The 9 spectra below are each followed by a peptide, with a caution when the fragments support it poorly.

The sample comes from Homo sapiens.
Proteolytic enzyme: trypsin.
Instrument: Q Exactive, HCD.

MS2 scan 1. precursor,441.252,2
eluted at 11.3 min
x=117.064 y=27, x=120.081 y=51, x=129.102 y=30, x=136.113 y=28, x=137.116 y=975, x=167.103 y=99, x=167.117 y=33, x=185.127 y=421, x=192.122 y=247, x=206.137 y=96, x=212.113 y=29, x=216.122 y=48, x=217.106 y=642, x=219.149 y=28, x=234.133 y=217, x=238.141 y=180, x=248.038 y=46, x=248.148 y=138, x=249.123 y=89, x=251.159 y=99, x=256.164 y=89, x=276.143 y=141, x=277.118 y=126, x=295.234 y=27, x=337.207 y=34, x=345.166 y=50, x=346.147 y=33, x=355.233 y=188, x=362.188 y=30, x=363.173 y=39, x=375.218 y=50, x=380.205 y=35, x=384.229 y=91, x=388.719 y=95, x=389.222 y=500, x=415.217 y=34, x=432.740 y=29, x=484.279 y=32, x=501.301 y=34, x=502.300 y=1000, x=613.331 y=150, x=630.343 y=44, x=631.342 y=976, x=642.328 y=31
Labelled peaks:
y4 502.30
y5 631.34
y1 185.13
b2-NH3 234.13
y3 355.23
y5-H2O 613.33
int EF 277.12
b2 251.16
y6++ 384.23
y2 256.16
int EF-CO 249.12
F immonium 120.08
b3-NH3 363.17
b3 380.21
y1-H2O 167.12
b3-H2O 362.19
p-NH3++ 432.74
First choice: NK[Label:13C(6)15N(2)]EFVAR[Label:13C(6)15N(4)] (near certain, 99%)
PTMs: a heavy SILAC label on K2 and a heavy SILAC label on R7; Chemical formula: C26[13C]12H62N6[15N]6O11; Explained intensity: 50%; Species: Homo sapiens; Residues the ladder does not order: none

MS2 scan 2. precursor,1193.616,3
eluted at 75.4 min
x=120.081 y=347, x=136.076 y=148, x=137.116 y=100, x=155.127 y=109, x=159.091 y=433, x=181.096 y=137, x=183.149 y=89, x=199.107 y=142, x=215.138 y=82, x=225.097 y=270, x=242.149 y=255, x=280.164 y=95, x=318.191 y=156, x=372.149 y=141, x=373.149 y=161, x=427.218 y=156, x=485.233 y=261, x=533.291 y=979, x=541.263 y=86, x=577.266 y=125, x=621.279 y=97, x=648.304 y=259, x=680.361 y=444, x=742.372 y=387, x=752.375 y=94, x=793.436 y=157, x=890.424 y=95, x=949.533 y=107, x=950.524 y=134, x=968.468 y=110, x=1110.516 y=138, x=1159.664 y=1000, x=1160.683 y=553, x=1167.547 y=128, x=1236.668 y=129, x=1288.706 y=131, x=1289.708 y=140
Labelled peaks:
y11 1159.66
y5 533.29
y6 680.36
b6 742.37
F immonium 120.08
b4 485.23
int QL 242.15
y7 793.44
int EPTV 427.22
int PT 199.11
b3 372.15
y12 iso1 1289.71
int PT-H2O 181.10
y12 1288.71
b11 1167.55
b8 968.47
y9 949.53
b15-H2O++ 752.38
int TL 215.14
First choice: N[Deamidated]QQLKEPEAAGPVGTEPTVETLEPLGVLFPSTTK (likely, 75%); or NQ[Deamidated]QLKEPEAAGPVGTEPTVETLEPLGVLFPSTTK (long shot, 10%); or NQQ[Deamidated]LKEPEAAGPVGTEPTVETLEPLGVLFPSTTK (long shot, 5%)
Species: Homo sapiens

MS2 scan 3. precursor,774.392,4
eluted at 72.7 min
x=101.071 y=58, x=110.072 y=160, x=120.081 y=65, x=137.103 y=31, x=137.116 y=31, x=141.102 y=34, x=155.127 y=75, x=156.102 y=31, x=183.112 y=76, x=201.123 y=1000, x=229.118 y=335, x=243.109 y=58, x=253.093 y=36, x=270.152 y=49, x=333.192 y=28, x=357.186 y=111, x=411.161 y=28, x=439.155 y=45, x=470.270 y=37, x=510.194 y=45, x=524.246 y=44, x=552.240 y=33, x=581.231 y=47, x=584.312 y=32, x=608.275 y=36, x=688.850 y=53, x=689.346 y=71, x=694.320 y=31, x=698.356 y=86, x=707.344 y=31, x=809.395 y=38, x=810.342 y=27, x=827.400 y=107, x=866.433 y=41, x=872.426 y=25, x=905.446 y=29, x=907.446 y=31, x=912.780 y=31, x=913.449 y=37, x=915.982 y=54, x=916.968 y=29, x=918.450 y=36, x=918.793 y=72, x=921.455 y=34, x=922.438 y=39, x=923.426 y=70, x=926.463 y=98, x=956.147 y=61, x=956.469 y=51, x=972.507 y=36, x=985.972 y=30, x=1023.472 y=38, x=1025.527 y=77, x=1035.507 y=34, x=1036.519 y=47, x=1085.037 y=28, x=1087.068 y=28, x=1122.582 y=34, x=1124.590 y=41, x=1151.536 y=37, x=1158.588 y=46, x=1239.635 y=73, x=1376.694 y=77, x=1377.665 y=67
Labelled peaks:
a2 201.12
b2 229.12
H immonium 110.07
y3 357.19
y7 827.40
y8 926.46
y6 698.36
y9 1025.53
y12 1376.69
y1 155.13
y11 1239.64
y12++ iso1 689.35
y26+++ 956.15
int NQ 243.11
Q immonium 101.07
y16++ 915.98
y12++ 688.85
y2 270.15
int DEGH 439.16
y15++ 866.43
y10 1124.59
b9 922.44
y7-H2O 809.40
b10 1023.47
b11 1151.54
b25+++ 913.45
y4 470.27
y17++ 972.51
y25+++ 918.45
int HD 253.09
b19++ 1035.51
y20++ 1122.58
y5 584.31
y16-NH3++ 907.45
y1-H2O 137.12
b18++ 985.97
y19++ 1087.07
b20++ 1085.04
First choice: DLIDEGHAATQLVNQLHDVVVENNLSDK[Label:13C(6)15N(2)] (near certain, 99%)
PTMs: a heavy SILAC label on K28; Chemical formula: C125[13C]6H212N36[15N]2O48; Explained intensity: 75%; Species: Homo sapiens; Residues the ladder does not order: D1-L2, D4-A8, N14-L16

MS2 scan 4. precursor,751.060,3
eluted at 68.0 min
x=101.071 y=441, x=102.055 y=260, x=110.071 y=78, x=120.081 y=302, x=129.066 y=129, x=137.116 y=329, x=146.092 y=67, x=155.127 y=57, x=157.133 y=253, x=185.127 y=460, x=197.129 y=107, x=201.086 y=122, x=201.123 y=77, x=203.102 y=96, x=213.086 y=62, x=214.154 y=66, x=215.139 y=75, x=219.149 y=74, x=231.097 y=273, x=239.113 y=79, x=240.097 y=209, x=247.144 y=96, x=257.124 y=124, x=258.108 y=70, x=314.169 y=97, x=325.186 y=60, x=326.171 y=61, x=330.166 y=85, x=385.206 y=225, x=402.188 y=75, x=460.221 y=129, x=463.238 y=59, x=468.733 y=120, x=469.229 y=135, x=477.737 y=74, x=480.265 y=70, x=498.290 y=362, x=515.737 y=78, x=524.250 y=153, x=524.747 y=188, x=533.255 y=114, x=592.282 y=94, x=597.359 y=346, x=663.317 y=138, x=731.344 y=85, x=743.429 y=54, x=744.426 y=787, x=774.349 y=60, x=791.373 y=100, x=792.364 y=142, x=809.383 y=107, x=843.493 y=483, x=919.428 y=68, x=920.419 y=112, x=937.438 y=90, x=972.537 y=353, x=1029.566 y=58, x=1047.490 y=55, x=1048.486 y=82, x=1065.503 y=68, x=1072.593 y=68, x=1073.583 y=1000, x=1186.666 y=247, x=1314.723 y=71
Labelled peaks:
y9 1073.58
y6 744.43
y7 843.49
y1 185.13
a1 101.07
y4 498.29
y8 972.54
y5 597.36
F immonium 120.08
int TE 231.10
E immonium 102.06
y10 1186.67
y3 385.21
int EQ-H2O 240.10
b9-NH3++ 524.75
b9-H2O++ 524.25
b7-NH3 792.36
b6-NH3 663.32
b8++ 469.23
b8-H2O++ 460.22
int QQ 257.12
int EA 201.09
b9++ 533.26
b8-NH3 920.42
int IT-H2O 197.13
b7 809.38
b7-H2O 791.37
y2 314.17
int TE-CO 203.10
int VF 247.14
b5-NH3 592.28
b8 937.44
int TEV 330.17
b9-NH3 1048.49
int IT 215.14
int VF-CO 219.15
y11 1314.72
b4 480.27
int EQ 258.11
b8-H2O 919.43
b9 1065.50
int TE-H2O 213.09
b4-NH3 463.24
b9-H2O 1047.49
First choice: QNK[Label:13C(6)15N(2)]TEAEQQITEVFVLAER[Label:13C(6)15N(4)] (near certain, 99%)
PTMs: a heavy SILAC label on K3 and a heavy SILAC label on R19; Chemical formula: C84[13C]12H157N21[15N]6O34; Explained intensity: 82%; Species: Homo sapiens; Residues the ladder does not order: Q1-T4, E5-E7

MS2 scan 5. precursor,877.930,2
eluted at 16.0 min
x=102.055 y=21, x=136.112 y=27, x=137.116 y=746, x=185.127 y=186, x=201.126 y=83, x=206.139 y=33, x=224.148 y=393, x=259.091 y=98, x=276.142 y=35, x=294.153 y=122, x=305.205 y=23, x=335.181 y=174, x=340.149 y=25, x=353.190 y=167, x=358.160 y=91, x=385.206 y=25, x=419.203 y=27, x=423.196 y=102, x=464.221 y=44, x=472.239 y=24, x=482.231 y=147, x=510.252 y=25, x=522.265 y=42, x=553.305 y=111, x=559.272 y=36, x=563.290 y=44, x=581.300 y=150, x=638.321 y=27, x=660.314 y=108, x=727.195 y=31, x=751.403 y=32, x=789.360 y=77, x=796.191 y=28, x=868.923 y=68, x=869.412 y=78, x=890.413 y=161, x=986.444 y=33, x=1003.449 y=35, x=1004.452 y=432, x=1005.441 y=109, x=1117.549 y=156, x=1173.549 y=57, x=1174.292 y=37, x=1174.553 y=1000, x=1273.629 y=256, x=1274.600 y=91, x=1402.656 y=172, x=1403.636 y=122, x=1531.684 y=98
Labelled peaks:
y11 1174.55
y9 1004.45
b2 224.15
y12 1273.63
y1 185.13
b3-H2O 335.18
y13 1402.66
b3 353.19
y8 890.41
y10 1117.55
b5 581.30
b4 482.23
a5 553.31
y6 660.31
y14 1531.68
int EE 259.09
int EEV 358.16
p-NH3++ 869.41
y7 789.36
p-H2O++ 868.92
b4-H2O 464.22
b5-H2O 563.29
y5 559.27
y9-H2O 986.44
b2-H2O 206.14
b7 751.40
b6 638.32
y3 385.21
int EEV-H2O 340.15
y4 472.24
E immonium 102.06
First choice: SK[Label:13C(6)15N(2)]EEVGINTETSSAER[Label:13C(6)15N(4)] (near certain, 99%)
PTMs: a heavy SILAC label on K2 and a heavy SILAC label on R16; Chemical formula: C57[13C]12H117N15[15N]6O31; Explained intensity: 72%; Species: Homo sapiens; Residues the ladder does not order: S1-K2, A14-E15

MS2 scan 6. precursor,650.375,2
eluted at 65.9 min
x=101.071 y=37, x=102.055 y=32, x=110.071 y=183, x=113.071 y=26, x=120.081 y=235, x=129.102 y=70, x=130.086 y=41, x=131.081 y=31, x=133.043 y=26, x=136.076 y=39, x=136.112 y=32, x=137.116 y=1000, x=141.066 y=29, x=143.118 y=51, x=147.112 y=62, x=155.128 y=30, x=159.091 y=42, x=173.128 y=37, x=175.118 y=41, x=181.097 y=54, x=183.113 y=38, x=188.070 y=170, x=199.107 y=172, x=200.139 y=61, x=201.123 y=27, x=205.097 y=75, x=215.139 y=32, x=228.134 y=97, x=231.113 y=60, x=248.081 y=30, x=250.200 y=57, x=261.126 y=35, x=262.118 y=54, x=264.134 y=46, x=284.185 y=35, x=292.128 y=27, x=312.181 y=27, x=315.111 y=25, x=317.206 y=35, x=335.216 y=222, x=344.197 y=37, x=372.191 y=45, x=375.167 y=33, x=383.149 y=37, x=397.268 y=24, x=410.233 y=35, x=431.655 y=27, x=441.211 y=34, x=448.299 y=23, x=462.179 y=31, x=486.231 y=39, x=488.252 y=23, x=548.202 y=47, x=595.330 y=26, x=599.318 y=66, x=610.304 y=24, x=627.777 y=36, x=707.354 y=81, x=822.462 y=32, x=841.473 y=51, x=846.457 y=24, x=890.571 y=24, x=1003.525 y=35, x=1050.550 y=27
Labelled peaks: nothing assigned
First choice: unassigned

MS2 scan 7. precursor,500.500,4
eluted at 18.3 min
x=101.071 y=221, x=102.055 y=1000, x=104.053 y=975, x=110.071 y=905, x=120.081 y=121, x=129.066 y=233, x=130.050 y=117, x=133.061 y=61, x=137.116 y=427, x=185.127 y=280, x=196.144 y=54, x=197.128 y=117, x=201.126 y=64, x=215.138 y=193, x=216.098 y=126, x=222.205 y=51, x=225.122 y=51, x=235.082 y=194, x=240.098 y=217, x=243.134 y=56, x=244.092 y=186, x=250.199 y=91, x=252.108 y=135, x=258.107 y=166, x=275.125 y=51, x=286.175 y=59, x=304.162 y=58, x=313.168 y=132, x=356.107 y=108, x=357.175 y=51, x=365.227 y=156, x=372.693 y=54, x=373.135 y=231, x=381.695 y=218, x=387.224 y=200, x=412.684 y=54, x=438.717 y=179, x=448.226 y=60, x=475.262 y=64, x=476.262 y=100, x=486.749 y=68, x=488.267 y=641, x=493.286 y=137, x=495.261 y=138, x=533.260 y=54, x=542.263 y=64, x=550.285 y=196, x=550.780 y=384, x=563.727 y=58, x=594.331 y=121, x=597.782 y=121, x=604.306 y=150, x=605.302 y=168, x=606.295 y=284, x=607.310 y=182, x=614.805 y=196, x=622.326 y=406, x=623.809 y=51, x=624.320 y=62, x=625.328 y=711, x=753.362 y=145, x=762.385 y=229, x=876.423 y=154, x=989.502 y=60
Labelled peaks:
E immonium 102.06
M immonium 104.05
H immonium 110.07
y5 625.33
y4 488.27
b5 622.33
y9-NH3++ 550.78
y1 185.13
int DQE 373.14
y6 762.39
Q immonium 101.07
y6++ 381.70
int QE-H2O 240.10
y3 387.22
y10-H2O++ 614.81
y9-H2O++ 550.29
int DQ 244.09
y5-H2O 607.31
y7++ 438.72
b5-NH3 605.30
int QE 258.11
b3 365.23
y7 876.42
b5-H2O 604.31
b6 753.36
y8++ 495.26
b4 493.29
int NH 252.11
y5++ 313.17
int DQ-CO 216.10
a5 594.33
b4-NH3 476.26
b2 250.20
y8-NH3++ 486.75
y8 989.50
y2 286.18
y5-H2O++ 304.16
y6-H2O++ 372.69
int HH 275.13
int LDQ 357.18
y10++ 623.81
a2 222.21
First choice: K[Label:13C(6)15N(2)]LDQEMEQLNHHTTTR[Label:13C(6)15N(4)] (near certain, 99%)
PTMs: a heavy SILAC label on K1 and a heavy SILAC label on R16; Chemical formula: C69[13C]12H133N21[15N]6O29S; Explained intensity: 79%; Species: Homo sapiens; Residues the ladder does not order: K1-L2, E7-Q8

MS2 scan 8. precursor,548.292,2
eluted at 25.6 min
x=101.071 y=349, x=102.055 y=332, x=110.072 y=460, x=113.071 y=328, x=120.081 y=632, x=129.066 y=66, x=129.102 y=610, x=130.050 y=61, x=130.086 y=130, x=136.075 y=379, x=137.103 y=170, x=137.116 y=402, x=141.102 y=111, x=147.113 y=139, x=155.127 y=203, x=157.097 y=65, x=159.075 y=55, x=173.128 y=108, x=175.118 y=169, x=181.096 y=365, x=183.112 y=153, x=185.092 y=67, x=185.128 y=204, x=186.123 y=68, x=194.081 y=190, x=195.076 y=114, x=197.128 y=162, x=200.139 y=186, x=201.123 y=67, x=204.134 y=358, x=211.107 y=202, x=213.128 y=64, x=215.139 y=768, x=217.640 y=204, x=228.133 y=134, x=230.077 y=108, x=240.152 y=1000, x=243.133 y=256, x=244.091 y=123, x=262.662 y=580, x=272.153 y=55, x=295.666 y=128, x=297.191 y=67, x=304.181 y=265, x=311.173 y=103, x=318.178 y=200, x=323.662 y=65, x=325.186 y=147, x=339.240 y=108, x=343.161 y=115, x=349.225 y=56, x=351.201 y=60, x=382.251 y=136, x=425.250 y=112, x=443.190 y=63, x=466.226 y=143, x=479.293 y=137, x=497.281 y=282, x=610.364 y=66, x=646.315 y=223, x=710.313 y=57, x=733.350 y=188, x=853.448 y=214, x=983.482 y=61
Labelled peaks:
a2 215.14
y1-H2O 137.12
E immonium 102.06
y4 497.28
b2 243.13
y7 853.45
y1 155.13
y3 382.25
y5 610.36
First choice: LEENIDNIK[Label:13C(6)15N(2)] (likely, 80%); or anything else (long shot, 20%)

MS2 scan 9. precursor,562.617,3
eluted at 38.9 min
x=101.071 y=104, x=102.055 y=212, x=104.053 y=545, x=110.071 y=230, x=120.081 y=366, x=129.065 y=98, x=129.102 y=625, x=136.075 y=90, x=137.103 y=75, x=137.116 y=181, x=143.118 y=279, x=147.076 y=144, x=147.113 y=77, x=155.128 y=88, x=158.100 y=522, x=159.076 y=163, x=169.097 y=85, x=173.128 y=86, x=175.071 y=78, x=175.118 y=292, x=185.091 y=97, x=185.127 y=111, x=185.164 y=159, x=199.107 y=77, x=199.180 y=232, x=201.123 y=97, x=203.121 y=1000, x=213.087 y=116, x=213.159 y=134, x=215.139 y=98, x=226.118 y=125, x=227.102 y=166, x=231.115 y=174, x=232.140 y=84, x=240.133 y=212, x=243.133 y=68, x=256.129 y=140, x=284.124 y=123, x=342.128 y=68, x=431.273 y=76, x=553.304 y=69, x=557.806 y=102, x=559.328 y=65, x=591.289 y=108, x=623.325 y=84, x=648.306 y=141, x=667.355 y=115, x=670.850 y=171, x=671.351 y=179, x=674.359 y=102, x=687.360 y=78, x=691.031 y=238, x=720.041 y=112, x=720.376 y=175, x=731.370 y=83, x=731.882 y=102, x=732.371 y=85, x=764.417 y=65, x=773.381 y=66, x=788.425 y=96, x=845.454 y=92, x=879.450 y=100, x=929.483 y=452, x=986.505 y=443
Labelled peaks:
a2 203.12
M immonium 104.05
y8 986.51
y1 175.12
E immonium 102.06
y11++ iso1 671.35
b2 231.12
y11++ 670.85
y5 648.31
y4 591.29
Q immonium 101.07
y9++ 557.81
int DPE 342.13
First choice: MVDPEKPQLGMID[Carbamidomethyl]R (toss-up, 55%); or MVDPEKPQLGM[Carbamidomethyl]IDR (long shot, 20%); or anything else (long shot, 25%)